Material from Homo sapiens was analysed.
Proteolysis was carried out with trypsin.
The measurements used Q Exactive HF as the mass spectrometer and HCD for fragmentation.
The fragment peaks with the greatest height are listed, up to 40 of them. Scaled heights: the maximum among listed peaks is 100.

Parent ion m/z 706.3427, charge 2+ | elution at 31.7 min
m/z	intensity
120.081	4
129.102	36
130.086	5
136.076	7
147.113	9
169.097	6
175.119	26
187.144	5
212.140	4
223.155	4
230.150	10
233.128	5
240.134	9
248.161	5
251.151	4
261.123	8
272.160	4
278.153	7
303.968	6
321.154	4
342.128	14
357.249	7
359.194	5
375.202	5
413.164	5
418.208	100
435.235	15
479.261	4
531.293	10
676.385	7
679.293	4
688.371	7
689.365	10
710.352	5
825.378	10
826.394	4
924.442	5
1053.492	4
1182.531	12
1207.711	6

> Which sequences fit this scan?
TKEEVN(+0.98)EWFTK
Assignment confidence: near certain, 99%

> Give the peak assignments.
120.08 [imm(F)]; 129.10 [y1-H2O+]; 130.09 [y1-NH3+]; 147.11 [y1+]; 212.14 [b2-H2O+]; 230.15 [b2+]; 248.16 [y2+]; 359.19 [b3+]; 710.35 [y5+]; 825.38 [y6+]; 924.44 [y7+]; 1053.49 [y8+]; 1182.53 [y9+]

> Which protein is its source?
mRNA turnover protein 4 homolog (MRTO4, Q9UKD2), residues 108 to 118.